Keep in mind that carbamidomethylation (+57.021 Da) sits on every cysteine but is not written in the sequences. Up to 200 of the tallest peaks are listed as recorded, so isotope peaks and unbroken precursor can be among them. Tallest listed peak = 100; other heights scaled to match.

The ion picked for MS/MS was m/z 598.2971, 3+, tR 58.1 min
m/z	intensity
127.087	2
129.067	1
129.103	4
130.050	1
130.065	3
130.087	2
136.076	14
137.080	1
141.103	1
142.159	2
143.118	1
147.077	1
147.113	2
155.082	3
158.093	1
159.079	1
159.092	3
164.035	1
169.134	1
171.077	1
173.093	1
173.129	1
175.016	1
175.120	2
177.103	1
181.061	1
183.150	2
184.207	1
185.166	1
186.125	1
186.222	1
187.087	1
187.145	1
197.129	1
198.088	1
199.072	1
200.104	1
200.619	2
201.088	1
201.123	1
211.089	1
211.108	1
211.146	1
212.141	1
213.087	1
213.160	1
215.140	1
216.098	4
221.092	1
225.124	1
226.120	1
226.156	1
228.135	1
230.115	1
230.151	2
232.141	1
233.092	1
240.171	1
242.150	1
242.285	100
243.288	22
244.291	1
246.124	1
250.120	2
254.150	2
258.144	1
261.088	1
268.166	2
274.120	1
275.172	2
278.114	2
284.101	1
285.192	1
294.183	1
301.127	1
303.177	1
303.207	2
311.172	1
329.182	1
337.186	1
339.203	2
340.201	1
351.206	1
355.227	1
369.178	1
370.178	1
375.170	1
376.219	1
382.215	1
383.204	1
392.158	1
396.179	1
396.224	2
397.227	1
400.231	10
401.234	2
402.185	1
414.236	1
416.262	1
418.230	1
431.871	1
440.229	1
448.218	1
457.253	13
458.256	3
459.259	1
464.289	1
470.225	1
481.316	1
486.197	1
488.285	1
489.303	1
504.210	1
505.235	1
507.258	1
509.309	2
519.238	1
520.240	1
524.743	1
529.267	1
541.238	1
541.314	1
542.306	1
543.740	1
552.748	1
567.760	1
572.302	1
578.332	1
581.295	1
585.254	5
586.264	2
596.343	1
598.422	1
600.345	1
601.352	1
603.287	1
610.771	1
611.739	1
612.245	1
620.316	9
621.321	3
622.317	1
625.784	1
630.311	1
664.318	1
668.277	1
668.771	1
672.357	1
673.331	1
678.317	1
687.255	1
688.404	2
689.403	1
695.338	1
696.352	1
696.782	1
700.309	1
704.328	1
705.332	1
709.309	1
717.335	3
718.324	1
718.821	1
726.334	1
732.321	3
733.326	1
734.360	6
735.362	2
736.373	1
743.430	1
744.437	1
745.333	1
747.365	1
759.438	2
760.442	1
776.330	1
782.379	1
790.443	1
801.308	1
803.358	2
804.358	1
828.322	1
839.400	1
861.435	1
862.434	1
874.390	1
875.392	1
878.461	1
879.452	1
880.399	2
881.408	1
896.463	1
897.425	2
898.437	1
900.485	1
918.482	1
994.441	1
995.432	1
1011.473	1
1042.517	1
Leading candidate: GPIQLSWNYNYGPAGR
Assignment confidence: 99%
Modified residues: none; Formula: C82H117N23O23; Calculated mass: 1791.8693 Da; Precursor error: +0.1 ppm; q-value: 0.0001; Order taken from the database: G1-P2
Explained peaks:
136.08	imm Y
457.25	y5
400.23	y4
620.32	y6
734.36	y7
155.08	b2
717.34	y7-NH3
458.26	y5 13C
621.32	y6 13C
159.09	imm W
127.09	a2
396.22	b4
735.36	y7 13C
897.43	y8
880.40	y8-NH3
268.17	b3
339.20	internal-PIQ
200.62	y4++
175.12	y1
401.23	y4 13C
509.31	b5
232.14	y2
137.08	imm Y 13C
240.17	a3
303.18	y3
329.18	internal-QLS
896.46	b8
1011.47	y9
201.12	y4++ 13C
596.34	b6
440.23	y5-NH3
994.44	y9-NH3
881.41	y8-NH3 13C
878.46	b8-H2O
383.20	y4-NH3
578.33	b6-H2O
397.23	b4 13C
481.32	a5
603.29	y6-NH3
311.17	internal-QLS-H2O
158.09	y1-NH3
459.26	y5 13C2
226.12	internal-GPA
392.16	internal-NYN

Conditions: Recorded for this sample: organism: Arabidopsis thaliana; strain: Columbia; material: submerged culture medium; genotype: wild type; medium: B5 liquid medium with 1% sucrose; extract: Lys-C/trypsin digest. Digestion was done with trypsin. Setup: Q Exactive, HCD.